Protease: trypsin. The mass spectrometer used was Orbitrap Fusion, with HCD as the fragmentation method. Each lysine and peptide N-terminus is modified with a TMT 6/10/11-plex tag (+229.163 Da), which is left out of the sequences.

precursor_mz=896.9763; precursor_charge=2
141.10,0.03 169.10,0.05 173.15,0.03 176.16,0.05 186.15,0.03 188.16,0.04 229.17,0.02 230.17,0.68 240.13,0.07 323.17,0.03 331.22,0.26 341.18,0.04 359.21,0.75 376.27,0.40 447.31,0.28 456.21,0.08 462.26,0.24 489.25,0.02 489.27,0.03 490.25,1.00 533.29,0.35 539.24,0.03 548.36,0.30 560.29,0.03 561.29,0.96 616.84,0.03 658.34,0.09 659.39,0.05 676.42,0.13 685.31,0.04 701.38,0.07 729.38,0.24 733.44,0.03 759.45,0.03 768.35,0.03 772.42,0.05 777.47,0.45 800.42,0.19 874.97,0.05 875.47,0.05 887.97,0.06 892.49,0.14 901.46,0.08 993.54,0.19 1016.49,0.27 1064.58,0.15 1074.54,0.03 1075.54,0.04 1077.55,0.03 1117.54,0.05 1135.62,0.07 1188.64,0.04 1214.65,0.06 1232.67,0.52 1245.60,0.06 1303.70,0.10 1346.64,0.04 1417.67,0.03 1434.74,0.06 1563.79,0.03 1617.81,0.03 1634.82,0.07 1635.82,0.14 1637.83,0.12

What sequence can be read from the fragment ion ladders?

Neutral mass 1791.938 Da (precursor m/z 896.9763, 2+).

Start at 19.018 (water plus a proton) and follow the y series from the C-terminus:
y1 376.27: +357.25 = K(+229.16)
y2 447.31: +71.04 = A
y3 548.36: +101.05 = T
y4 676.42: +128.06 = Q
y5 777.47: +101.05 = T
y6 892.49: +115.02 = D
y7 993.54: +101.05 = T
y8 1064.58: +71.04 = A
y9 1135.62: +71.04 = A
y10 1232.67: +97.05 = P
y11 1303.70: +71.03 = A
y12 1434.74: +131.04 = M
From: last y ion; to: whole peptide (MH+); difference: 358.21 = E with the terminal +229.16

b-ion series, N-terminus onward, starting at 1.007 (a proton):
b1 359.21: +358.20 = E with the terminal +229.16
b2 490.25: +131.04 = M
b3 561.29: +71.04 = A
b4 658.34: +97.05 = P
b5 729.38: +71.04 = A
b6 800.42: +71.04 = A
b7 901.46: +101.04 = T
b8 1016.49: +115.03 = D
b9 1117.54: +101.05 = T
b10 1245.60: +128.06 = Q
b11 1346.64: +101.04 = T
b12 1417.67: +71.03 = A
Last b ion to whole peptide (MH+, less water): 357.26 = K(+229.16)

The spectrum matches EMAPAATDTQTAK, whose calculated mass is 1791.944 Da.

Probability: 99%
Assignments: 141.10: int AP-CO, 169.10: int AP, 230.17: intact tag, 240.13: int APA, 331.22: a1+, 341.18: int PAAT, 359.21: b1+, 376.27: y1+, 447.31: y2+, 456.21: int PAATD, 462.26: a2+, 490.25: b2+, 533.29: a3+, 548.36: y3+, 561.29: b3+, 616.84: y10++, 658.34: b4+, 659.39: y4-NH3+, 676.42: y4+, 701.38: a5+, 729.38: b5+, 759.45: y5-H2O+, 772.42: a6+, 777.47: y5+, 800.42: b6+, 875.47: y6-NH3+, 887.97: precursor-H2O++, 892.49: y6+, 901.46: b7+, 993.54: y7+, 1016.49: b8+, 1064.58: y8+, 1117.54: b9+, 1135.62: y9+, 1214.65: y10-H2O+, 1232.67: y10+, 1245.60: b10+, 1303.70: y11+, 1346.64: b11+, 1417.67: b12+, 1434.74: y12+